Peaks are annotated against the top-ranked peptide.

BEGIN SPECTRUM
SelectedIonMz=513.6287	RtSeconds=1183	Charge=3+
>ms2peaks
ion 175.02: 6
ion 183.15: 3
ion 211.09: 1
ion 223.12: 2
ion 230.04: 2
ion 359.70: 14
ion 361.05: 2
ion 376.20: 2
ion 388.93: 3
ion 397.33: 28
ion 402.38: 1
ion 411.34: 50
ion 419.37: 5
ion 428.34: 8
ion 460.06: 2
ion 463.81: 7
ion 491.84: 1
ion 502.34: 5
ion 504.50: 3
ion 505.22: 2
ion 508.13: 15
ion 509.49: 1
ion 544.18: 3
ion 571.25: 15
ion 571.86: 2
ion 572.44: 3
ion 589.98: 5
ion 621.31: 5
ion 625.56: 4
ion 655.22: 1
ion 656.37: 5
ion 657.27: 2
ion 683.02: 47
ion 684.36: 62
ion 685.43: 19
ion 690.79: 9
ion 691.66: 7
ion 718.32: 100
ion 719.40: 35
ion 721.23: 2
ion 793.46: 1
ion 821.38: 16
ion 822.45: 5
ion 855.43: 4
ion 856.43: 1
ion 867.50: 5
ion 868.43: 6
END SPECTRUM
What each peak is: {"175.02": "y1 +R", "508.13": "y4 +FAD", "621.31": "y5 +I", "718.32": "y6 +P", "359.70": "y6²⁺", "855.43": "y7 +H", "428.34": "y7²⁺", "571.25": "b4", "684.36": "b5 +I", "821.38": "b6 +H", "411.34": "b6²⁺", "589.98": "b9²⁺ +PIF", "625.56": "b10²⁺ +A", "683.02": "b11²⁺ +D", "656.37": "a5", "685.43": "b5 M+1", "719.40": "y6 M+1", "822.45": "b6 M+1", "856.43": "y7 M+1"}
Best candidate: (tmt)-GVGQIHPIFADR (confidence 99%)
Modifications: a TMT 6/10/11-plex tag on the N-terminus
Chemical formula: C67[13C]4H112N19[15N]O18
Calculated monoisotopic mass: 1537.8568 Da
Share of listed intensity explained: 79%
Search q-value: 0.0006
Precursor neutral mass: 1537.864 Da
Residues the ladder does not order: G1-Q4

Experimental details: Sample: Escherichia coli. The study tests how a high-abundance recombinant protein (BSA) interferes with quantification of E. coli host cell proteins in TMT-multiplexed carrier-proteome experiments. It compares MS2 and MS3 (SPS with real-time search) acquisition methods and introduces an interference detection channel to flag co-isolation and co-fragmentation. Protein digestion was performed with trypsin. Instrument: Orbitrap Fusion; fragmentation: CID. The fragment scans are low resolution (about ±0.5 m/z).